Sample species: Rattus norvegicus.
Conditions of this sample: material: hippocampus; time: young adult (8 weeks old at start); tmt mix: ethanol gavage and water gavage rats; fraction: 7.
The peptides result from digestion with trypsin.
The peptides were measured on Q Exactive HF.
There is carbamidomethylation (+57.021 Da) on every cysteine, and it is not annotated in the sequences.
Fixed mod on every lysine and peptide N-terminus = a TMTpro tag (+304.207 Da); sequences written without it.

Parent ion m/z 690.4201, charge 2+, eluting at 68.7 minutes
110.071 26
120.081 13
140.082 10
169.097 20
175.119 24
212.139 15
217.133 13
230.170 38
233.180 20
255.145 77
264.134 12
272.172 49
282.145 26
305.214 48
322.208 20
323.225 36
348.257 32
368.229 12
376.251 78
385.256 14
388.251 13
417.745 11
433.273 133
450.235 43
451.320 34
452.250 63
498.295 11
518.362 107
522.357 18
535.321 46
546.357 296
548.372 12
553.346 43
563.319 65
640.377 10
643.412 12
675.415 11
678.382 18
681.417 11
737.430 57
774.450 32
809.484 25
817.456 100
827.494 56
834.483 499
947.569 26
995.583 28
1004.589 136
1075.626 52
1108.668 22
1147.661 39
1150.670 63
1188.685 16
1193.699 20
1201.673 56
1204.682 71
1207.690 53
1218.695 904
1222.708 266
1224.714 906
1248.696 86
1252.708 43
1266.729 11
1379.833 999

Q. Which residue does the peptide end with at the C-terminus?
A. It is arginine (R).

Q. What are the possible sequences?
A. AGLPPSPALPR [confident]

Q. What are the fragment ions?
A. 175.119 y1, 255.145 y2-NH3, 264.134 internal-PPS-H2O, 272.172 y2, 282.145 internal-PPS, 305.214 whole tag, 348.257 a1, 368.229 y3-NH3, 376.251 b1, 385.256 y3, 417.745 y8++, 433.273 b2, 450.235 internal-PPSPA, 518.362 a3, 546.357 b3, 553.346 y5, 563.319 internal-PPSPAL, 640.377 y6, 643.412 b4, 681.417 p-H2O++, 737.430 y7, 809.484 b6-H2O, 817.456 y8-NH3, 827.494 b6, 834.483 y8, 947.569 y9, 995.583 b8, 1004.589 y10, 1108.668 b9, 1379.833 p

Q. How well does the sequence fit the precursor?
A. The theoretical m/z is 690.4201, which gives an error of -0.1 ppm.

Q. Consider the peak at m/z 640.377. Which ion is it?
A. m/z 640.377 represents y6, namely the last 6 residues (SPALPR), charge 1+.

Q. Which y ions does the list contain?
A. y1, y2, y3, y5, y6, y7, y8, y9 and y10.

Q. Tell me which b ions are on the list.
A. b1, b2, b3, b4, b6, b8 and b9.